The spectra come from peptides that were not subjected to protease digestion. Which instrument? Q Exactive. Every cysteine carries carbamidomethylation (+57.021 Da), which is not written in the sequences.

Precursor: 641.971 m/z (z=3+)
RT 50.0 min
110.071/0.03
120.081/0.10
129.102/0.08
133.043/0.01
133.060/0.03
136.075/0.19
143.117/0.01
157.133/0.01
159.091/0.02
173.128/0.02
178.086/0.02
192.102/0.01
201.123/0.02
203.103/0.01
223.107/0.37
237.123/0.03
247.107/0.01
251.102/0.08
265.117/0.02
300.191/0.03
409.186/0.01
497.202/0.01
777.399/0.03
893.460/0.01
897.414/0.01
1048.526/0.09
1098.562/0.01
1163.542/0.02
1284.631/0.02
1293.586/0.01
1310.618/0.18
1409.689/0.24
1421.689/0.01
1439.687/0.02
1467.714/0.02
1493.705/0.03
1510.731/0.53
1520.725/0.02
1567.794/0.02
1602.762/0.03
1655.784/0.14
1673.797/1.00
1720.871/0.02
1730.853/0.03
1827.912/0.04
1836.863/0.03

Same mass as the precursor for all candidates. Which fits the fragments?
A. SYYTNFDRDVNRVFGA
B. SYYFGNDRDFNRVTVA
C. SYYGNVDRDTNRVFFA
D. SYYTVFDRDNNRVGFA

Candidate D: SYYTVFDRDNNRVGFA.

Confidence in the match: 0.99
Fragment annotation:
1673.80  y14
1510.73  y13
223.11  a2
1409.69  y12
136.08  imm. Y
1310.62  y11
1655.78  y14-H2O
120.08  imm. F
1048.53  y9
251.10  b2
237.12  y2
1836.86  y15
777.40  y7
1493.71  y13-NH3
173.13  internal-TV-CO
1163.54  y10
265.12  internal-YT
201.12  internal-TV
247.11  internal-YT-H2O
1293.59  y11-NH3
497.20  b4-H2O